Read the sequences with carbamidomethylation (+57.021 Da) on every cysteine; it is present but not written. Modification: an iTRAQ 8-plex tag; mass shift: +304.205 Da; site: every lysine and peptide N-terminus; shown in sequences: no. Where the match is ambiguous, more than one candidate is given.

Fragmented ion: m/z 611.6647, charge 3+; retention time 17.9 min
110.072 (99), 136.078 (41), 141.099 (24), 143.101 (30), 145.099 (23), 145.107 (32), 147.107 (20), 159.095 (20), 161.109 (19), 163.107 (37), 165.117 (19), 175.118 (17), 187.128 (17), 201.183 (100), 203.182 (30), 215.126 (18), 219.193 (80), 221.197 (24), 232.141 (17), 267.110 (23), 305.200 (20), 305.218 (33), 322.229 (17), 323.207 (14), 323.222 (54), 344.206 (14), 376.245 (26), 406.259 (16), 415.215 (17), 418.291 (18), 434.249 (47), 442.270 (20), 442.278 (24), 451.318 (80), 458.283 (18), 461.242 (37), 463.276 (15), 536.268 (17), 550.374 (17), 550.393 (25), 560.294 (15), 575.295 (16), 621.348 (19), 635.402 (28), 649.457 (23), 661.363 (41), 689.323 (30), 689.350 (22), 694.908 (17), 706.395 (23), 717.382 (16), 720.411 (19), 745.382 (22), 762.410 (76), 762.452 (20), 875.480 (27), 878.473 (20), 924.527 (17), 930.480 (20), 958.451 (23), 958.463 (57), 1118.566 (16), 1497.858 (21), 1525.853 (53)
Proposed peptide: HSWNEITSIGQTR
Posterior probability: 0.99
Theoretical neutral mass: 1831.9484 Da
Precursor error: +13.0 ppm
Explained intensity: 23%
Bonds covered: 8 of 12
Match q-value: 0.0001
Annotation: 110.072 is immonium H; 175.118 is y1; 415.215 is b4++; 442.270 is b1; 461.242 is y4; 661.363 is y6; 745.382 is y7-NH3; 762.410 is y7; 875.480 is y8; 958.463 is b5; 1118.566 is y10

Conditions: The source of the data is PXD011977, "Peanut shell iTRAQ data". Sample organism: Arachis hypogaea. The proteins had been digested by trypsin. The mass spectrometer used for acquisition was TripleTOF 5600.